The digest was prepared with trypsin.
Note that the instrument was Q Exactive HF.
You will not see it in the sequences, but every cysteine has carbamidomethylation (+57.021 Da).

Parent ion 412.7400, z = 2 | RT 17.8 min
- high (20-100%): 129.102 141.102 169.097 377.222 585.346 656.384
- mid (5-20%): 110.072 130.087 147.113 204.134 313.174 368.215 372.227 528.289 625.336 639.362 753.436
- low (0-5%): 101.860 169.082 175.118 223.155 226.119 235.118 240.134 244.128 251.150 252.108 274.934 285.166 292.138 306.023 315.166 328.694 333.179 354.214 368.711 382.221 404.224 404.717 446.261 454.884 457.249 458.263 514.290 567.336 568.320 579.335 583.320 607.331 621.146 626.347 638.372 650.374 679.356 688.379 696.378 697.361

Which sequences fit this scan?
APAGRPGAK
Probability correct: 99%
Next best: none close

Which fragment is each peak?
y1-H2O = 129.102, y1-NH3 = 130.087, a2 = 141.102, y1 = 147.113, b2 = 169.097, int. PAG = 226.119, b3 = 240.134, int. AGR = 285.166, y7^2+ = 328.694, y4-H2O = 354.214, y8-NH3^2+ = 368.711, y4 = 372.227, y8^2+ = 377.222, int. PAGR = 382.221, precursor-NH3^2+ = 404.224, y6-NH3 = 568.320, a7 = 579.335, y6 = 585.346, b7 = 607.331, y7-NH3 = 639.362, y7 = 656.384, y8 = 753.436

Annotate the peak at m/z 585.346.
The ion y6 gives the peak at m/z 585.346; it corresponds to the last 6 residues (GRPGAK), charge 1+.